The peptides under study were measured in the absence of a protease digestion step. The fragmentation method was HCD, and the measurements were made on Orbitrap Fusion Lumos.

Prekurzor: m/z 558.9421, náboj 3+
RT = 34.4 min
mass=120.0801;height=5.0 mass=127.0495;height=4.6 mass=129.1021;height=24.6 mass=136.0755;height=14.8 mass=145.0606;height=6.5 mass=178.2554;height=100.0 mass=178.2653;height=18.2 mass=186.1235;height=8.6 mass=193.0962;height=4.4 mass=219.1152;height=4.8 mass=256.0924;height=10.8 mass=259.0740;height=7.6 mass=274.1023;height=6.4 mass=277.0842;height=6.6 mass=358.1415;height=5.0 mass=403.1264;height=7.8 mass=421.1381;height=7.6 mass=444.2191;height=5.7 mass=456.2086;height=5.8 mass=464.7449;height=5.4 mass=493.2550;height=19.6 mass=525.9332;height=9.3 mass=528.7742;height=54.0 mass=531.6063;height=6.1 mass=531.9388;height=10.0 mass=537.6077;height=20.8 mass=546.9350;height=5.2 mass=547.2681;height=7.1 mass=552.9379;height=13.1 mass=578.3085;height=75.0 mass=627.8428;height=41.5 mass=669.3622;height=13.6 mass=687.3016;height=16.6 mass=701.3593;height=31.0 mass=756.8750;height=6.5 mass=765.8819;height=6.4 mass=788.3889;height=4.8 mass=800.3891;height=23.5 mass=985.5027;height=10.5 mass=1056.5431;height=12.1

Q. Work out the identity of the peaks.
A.
578.31: y11++
528.77: y10++
627.84: y12++
701.36: y13++
800.39: y7
537.61: prec-CH4SO+++
493.26: y9++
687.30: y6
669.36: y13-CH4SO++
552.94: prec-H2O+++
1056.54: y10
256.09: b3-H2O
985.50: y9
186.12: GK internal
403.13: b4-H2O
259.07: EM[+15.9949]-H2O internal
421.14: b4
277.08: EM[+15.9949] internal
145.06: b2
756.88: y14-H2O++
765.88: y14++
274.10: b3
456.21: b5-CH4SO
444.22: y4
464.74: y8++
127.05: b2-H2O

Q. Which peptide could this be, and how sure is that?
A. GSEM[+15.9949]VVAGKLQDRGPD 99%

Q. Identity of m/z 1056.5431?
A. m/z 1056.5431 represents y10, namely the last 10 residues (AGKLQDRGPD), charge 1+.

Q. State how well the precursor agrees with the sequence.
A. +0.1 ppm, based on a calculated m/z of 558.9420.